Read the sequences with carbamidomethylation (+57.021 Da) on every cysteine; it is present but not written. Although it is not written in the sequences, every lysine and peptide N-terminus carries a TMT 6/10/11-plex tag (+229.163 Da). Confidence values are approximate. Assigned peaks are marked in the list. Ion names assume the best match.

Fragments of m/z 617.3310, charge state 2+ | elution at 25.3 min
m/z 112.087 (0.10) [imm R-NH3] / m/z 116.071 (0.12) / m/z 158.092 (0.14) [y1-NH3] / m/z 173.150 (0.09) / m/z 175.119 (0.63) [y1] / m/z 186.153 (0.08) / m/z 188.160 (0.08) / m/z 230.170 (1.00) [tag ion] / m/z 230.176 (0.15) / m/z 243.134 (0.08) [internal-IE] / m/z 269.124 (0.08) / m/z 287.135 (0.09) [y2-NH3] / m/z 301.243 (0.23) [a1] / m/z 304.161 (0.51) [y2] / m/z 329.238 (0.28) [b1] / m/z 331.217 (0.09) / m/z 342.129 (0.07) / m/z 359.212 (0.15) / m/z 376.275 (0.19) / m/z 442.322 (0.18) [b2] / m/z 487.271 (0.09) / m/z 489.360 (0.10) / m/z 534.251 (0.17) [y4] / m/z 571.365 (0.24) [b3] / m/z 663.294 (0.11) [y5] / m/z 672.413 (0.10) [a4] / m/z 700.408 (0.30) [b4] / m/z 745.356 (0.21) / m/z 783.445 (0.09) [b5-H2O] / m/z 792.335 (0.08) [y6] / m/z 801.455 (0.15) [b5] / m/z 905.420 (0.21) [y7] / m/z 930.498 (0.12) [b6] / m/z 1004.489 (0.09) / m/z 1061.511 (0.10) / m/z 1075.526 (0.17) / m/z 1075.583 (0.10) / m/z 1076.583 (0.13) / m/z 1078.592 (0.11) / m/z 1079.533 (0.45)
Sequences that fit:
1. VIEETEER (0.99)
Modified residues: only the fixed ones | Molecular formula: C49[13C]4H89N12[15N]O20 | Precursor mass error: +1.9 ppm | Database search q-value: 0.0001 | Protein match: Epiplakin (EPPK1, P58107) | Stretches of unproven order: none

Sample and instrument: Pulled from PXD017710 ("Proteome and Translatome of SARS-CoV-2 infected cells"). Species of origin: Homo sapiens. Experimental condition: run type: fraction series; material: cells; fraction: 1. Enzyme used for proteolysis: trypsin. Fragmentation by HCD; spectra measured on Q Exactive HF.